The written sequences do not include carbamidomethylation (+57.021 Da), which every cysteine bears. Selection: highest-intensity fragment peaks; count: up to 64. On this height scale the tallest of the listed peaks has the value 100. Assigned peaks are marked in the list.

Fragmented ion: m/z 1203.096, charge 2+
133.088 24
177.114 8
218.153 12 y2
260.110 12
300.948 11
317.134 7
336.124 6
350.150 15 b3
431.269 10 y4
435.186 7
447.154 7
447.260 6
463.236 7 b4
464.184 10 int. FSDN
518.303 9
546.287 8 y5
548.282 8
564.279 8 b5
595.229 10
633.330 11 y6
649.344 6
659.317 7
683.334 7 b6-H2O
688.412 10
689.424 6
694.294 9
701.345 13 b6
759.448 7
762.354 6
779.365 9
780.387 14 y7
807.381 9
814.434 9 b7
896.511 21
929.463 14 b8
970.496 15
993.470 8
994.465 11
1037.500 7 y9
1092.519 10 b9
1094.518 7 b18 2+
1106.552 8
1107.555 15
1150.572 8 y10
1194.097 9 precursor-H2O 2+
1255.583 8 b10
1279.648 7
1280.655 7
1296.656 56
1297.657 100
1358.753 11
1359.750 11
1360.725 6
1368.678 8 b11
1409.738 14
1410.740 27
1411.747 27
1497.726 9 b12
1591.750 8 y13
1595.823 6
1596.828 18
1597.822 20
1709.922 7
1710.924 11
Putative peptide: (-17.03)-QHTITHLDYYLEQFSDNVAK
Assignment confidence: high
Other candidates: none
Bonds covered: 15 of 19
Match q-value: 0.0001
Source protein: Component of an iron-sulfur oxidase (lutB, A0A1D2KNF7)

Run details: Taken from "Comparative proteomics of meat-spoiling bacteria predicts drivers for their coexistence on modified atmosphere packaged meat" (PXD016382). Sample conditions: material: bacterial cells; medium: meat simulation medium; time: exponential growth phase. The digestion used trypsin. Run on Q Exactive HF-X, fragmented with HCD.